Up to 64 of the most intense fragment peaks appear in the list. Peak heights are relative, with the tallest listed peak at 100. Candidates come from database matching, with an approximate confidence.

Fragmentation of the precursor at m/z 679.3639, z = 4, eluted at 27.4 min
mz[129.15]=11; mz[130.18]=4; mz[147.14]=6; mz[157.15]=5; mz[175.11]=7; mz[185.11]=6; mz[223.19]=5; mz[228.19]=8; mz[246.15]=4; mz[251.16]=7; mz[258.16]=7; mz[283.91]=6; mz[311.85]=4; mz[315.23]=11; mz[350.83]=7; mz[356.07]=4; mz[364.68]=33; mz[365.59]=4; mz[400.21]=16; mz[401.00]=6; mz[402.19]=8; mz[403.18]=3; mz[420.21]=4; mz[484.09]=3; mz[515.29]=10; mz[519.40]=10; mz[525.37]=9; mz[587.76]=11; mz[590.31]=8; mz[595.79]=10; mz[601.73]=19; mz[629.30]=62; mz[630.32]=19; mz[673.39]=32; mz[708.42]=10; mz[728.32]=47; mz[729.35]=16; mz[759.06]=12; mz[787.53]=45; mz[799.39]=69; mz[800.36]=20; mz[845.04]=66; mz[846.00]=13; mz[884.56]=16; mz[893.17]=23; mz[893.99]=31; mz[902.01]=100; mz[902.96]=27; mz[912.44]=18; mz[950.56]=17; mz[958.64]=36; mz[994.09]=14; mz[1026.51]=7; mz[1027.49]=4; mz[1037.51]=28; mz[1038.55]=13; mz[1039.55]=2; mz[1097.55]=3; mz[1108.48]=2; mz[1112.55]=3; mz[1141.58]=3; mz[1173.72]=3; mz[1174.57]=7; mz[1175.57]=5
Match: RNMINVALNN[Deamidated]GTLQHPVKGVHTGSR (good, 95%)
Mods: deamidation on N10
Monoisotopic mass: 2713.4194 Da
Mass error: +2.6 ppm
Intensity explained: 74%
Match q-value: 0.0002
Precursor neutral mass: 2713.426 Da
Order not fixed by the main ion series: R1-M3, L13-Q14, P16-H21, T22-S24
Assignments: a1 = 129.15 | y1-18 = 157.15 | y1 = 175.11 | b4^2+ = 258.16 | b5^2+ = 315.23 | b6^2+ = 364.68 | b7^2+ = 400.21 | b3 = 402.19 | y4 = 420.21 | b4 = 515.29 | y10^2+ or y15-18^3+ = 519.40 | y15^3+ = 525.37 | y11^2+ = 587.76 | y17^3+ = 601.73 | b5 = 629.30 | b5 isotope = 630.32 | y13^2+ = 708.42 | b6 = 728.32 | b6 isotope = 729.35 | y14^2+ = 759.06 | y15^2+ = 787.53 | b7 = 799.39 | b7 isotope = 800.36 | y16^2+ = 845.04 | y17^2+ = 902.01 | b8 = 912.44 | y18^2+ = 958.64 | y19^2+ = 994.09 | b9 = 1026.51 | b9 isotope = 1027.49 | y10 = 1037.51 | y10 isotope = 1038.55 | b10 = 1141.58 | y11 = 1174.57 | y11 isotope = 1175.57

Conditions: The peptides result from digestion with trypsin. Instrument: Orbitrap Fusion, HCD. Fragment tolerance: 0.5 m/z.